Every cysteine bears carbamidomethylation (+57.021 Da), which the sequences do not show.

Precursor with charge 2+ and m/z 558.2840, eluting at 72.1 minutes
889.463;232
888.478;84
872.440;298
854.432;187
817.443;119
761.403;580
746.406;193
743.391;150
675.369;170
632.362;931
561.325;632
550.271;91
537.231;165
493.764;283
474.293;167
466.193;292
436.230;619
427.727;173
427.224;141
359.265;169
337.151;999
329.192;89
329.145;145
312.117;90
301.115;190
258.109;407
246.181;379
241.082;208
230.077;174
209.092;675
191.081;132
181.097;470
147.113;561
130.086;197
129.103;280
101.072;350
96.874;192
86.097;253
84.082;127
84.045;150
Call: EPQEASDIVK (prob. 0.99)
Mods: none; Molecular formula: C47H78N12O19; Calculated mass: 1114.5506 Da; Matched intensity: 77%; Backbone bonds with an ion: 9 of 9; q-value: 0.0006
Annotation:
889.463;232 y8+
888.478;84 none
872.440;298 y8-NH3+
854.432;187 none
817.443;119 none
761.403;580 y7+
746.406;193 none
743.391;150 y7-H2O+
675.369;170 none
632.362;931 y6+
561.325;632 y5+
550.271;91 none
537.231;165 b5-H2O+
493.764;283 y9++
474.293;167 y4+
466.193;292 b4-H2O+
436.230;619 y8-H2O++
427.727;173 none
427.224;141 none
359.265;169 y3+
337.151;999 b3-H2O+
329.192;89 none
329.145;145 internal-QEA
312.117;90 none
301.115;190 none
258.109;407 internal-QE
246.181;379 y2+
241.082;208 none
230.077;174 none
209.092;675 b2-H2O+
191.081;132 none
181.097;470 none
147.113;561 y1+
130.086;197 y1-NH3+
129.103;280 y1-H2O+
101.072;350 imm(Q)
96.874;192 none
86.097;253 imm(L/I)
84.082;127 imm(K-NH3)
84.045;150 imm(E-H2O)

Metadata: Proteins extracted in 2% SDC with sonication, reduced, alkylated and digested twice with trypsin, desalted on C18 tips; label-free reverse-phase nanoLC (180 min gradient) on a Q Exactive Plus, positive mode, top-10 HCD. Conditions of this sample: organism: Synechococcus; treatment: cyanophage infection. Enzyme used for proteolysis: trypsin. Fragmentation technique: HCD.